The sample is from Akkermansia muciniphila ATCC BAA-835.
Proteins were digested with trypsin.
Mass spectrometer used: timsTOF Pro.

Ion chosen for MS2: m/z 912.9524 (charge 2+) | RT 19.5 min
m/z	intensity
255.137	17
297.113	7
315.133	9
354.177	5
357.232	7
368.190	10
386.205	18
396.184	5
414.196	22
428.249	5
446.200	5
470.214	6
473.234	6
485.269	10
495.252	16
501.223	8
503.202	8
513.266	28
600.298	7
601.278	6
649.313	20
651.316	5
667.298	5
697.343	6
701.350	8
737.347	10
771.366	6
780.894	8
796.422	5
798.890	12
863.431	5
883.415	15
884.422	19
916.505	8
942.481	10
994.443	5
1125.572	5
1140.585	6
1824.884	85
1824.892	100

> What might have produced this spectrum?
1. VEGGAVSTIQFSPEEFK (prob. 0.99)

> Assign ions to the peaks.
- 1824.89: prec
- 513.27: b6
- 414.20: b5
- 649.31: y5
- 495.25: b6-H2O
- 883.42: y7
- 798.89: y15²⁺
- 942.48: b10
- 485.27: a6
- 701.35: b8
- 600.30: b7
- 697.34: y12-H2O²⁺
- 863.43: y16²⁺
- 994.44: y8-NH3
- 396.18: b5-H2O
- 796.42: b9-H2O

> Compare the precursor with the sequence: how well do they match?
Against the calculated m/z of 912.9543, the error is -2.1 ppm.

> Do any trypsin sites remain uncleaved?
Count: 0.

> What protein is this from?
non-specific serine/threonine protein kinase (Amuc_1421, B2UKX1), residues 331 to 347.